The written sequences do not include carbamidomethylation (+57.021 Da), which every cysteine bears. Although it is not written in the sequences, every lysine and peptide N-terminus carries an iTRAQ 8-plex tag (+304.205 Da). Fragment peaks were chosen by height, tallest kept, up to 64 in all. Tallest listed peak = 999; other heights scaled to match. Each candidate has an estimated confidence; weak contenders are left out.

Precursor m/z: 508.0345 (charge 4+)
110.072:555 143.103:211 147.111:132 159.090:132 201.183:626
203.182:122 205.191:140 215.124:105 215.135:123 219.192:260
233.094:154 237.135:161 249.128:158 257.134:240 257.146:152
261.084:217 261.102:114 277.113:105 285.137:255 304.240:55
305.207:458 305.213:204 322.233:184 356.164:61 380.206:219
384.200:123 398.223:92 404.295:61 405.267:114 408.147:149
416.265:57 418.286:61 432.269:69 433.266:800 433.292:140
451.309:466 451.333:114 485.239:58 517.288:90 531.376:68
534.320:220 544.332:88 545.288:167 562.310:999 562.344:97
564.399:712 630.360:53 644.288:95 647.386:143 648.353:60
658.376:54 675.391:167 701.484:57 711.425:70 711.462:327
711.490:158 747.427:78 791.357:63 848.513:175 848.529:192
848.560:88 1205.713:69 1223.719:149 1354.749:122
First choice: QEIMEFVHFLK
Estimated probability: 0.99
Modifications: only the fixed ones | Calculated mass: 2028.1328 Da | Error: -11.8 ppm | Intensity explained: 57% | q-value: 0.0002 | Precursor neutral mass: 2028.109 Da | Residues whose order the peaks leave open: E5-V7
Assigned peaks: y1+ +K at 451.309, y2+ +L at 564.399, y3+ +F at 711.462, y4+ +H at 848.529, y7+ +EFV at 1223.719, y8+ +M at 1354.749, b1+ +Q at 433.266, b2+ +E at 562.310, b3+ +I at 675.391, y4-NH3++ at 416.265, y7-H2O+ at 1205.713, b2-NH3+ at 545.288, b3-NH3+ at 658.376, a1+ at 405.267, a2+ at 534.320, a3+ at 647.386, int. ME-CO at 233.094, int. VH at 237.135, int. HF-CO at 257.134, int. ME at 261.084, int. EF at 277.113, int. HF at 285.137, int. FVH at 384.200, int. HFL at 398.223, Imm-H at 110.072, intact tag at 305.213

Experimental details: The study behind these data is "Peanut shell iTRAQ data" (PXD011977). The sample was sourced from Arachis hypogaea. Experimental condition: run type: fraction series; material: shell; extract: high-pH reversed-phase peptide fraction; itraq channels: mixed treatment conditions. Proteolysis was carried out with trypsin. Data were collected on TripleTOF 5600.